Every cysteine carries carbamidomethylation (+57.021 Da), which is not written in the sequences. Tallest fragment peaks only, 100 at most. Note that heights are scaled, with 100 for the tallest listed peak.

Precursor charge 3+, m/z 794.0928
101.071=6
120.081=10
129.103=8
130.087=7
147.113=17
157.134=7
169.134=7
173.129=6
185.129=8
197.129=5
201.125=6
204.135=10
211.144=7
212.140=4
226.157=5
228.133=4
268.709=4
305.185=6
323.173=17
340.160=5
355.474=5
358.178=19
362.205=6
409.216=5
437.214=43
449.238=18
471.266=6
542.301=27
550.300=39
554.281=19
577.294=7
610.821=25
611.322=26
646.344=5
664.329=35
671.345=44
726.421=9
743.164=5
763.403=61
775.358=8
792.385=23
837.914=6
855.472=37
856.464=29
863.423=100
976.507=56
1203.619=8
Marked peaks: 147.11 y1 | 204.14 y2 | 305.19 y3 | 362.21 y4 | 449.24 y5 | 577.29 y6 | 664.33 y7 | 792.39 y8 | 863.42 y9 | 976.51 y10 | 763.40 y15^2+ | 185.13 b2 | 542.30 b5 | 726.42 b7 | 855.47 b8 | 129.10 y1-18 | 130.09 y1-17 | 775.36 y8-17 | 157.13 a2 | 211.14 internal LP | 228.13 internal NL | 323.17 internal PPQ | 340.16 internal PQN | 358.18 internal PLM[+15.9949] | 437.21 internal PPQN | 471.27 internal LPLM[+15.9949] | 550.30 internal PPQNL | 671.35 internal PLM[+15.9949]LAE | 101.07 immonium Q
Match: ALPLM[+15.9949]LAEPPQNLIAQSQSGTGK (99%)
Mods: oxidation on M5 | Theoretical neutral mass: 2379.2468 Da | Precursor error: +4.1 ppm | Share of listed intensity explained: 78% | Backbone bonds with an ion: 14 of 22 | Protein's organism: Homo sapiens

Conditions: Taxonomy: Homo sapiens. Experimental condition: method: Q Exactive, LC-MS/MS. Precursor fragmentation: HCD.